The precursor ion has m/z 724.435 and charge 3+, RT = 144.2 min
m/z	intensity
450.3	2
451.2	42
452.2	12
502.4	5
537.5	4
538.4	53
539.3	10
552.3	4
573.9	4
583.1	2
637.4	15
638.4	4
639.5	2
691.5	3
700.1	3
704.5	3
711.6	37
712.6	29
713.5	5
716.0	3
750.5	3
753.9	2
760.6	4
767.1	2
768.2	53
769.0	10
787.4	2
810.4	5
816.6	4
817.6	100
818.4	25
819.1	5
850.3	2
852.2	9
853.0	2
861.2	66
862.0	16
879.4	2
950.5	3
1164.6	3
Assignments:
451.2: y1+
538.4: y2+
637.4: y3+
750.5: y4+
879.4: y5+
787.4: b4+
950.5: b5+
1164.6: b7+
583.1: b7++
711.6: b9++
768.2: b10++
817.6: b11++
861.2: b12++
573.9: b7-H2O++
852.2: b12-H2O++
452.2: y1+ isotope
539.3: y2+ isotope
638.4: y3+ isotope
Call: (+304.21)-LQLQYTLQELVSK(+304.21), firm
Calculated mass: 2170.2859 Da; Explained intensity: 75%; Protein match: Nesprin-2 (SYNE2, Q8WXH0); Location: 3327-3339; Protein's organism: Homo sapiens; Neutral mass: 2170.283 Da; Residues whose order the peaks leave open: L1-Q4, T6-L7

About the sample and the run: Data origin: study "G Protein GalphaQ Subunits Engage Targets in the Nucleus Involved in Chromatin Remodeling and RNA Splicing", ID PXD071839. The sample originates from Homo sapiens. The sample: strain: HEK293A; material: cells; extract: streptavidin pulldown of biotinylated proteins; multiplexed conditions: Galphaq(Q209L)-TurboID, Galphaq(wild type)-TurboID, TurboID-CaaX control. Proteolytic enzyme: trypsin. MS instrument: Orbitrap Fusion | fragmentation: CID. Fragment tolerance: 0.5 m/z.